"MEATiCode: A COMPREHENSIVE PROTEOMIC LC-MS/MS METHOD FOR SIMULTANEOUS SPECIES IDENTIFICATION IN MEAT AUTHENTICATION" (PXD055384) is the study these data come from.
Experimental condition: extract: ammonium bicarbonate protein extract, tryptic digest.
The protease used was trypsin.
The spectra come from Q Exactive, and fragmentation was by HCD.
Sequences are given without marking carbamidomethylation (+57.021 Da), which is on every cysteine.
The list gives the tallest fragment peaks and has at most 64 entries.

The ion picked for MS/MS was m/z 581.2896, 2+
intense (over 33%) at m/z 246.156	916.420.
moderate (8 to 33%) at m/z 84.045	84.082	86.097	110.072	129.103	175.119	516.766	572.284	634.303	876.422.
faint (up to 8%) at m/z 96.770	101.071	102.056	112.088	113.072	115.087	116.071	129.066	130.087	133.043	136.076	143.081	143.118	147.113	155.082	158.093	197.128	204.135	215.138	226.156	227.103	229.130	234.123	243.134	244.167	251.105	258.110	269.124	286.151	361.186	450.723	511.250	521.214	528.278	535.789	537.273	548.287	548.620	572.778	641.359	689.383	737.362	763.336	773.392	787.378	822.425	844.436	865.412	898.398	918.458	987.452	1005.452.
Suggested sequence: ERLELCDAR, near certain
Modifications: only the fixed ones
Chemical formula: C46H80N16O17S
Calculated mass: 1160.5608 Da
Mass error: +3.3 ppm
Matched intensity: 69%
Backbone bonds with an ion: 8 of 8
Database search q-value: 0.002
Residues the ladder does not order: none
Fragment ions:
84.045: immonium E-H2O
86.097: immonium L/I
102.056: a_1
112.088: immonium R-NH3
133.043: immonium C(cam)
158.093: y_1-NH3
175.119: y_1
215.138: internal LE-CO
229.130: y_2-NH3
243.134: internal LE
246.156: y_2
269.124: b_2-NH3
286.151: b_2
361.186: y_3
511.250: b_4-NH3
516.766: y_8++
521.214: y_4
528.278: b_4
572.284: parent-H2O++
572.778: parent-NH3++
634.303: y_5
641.359: b_5
763.336: y_6
876.422: y_7
916.420: b_7
987.452: b_8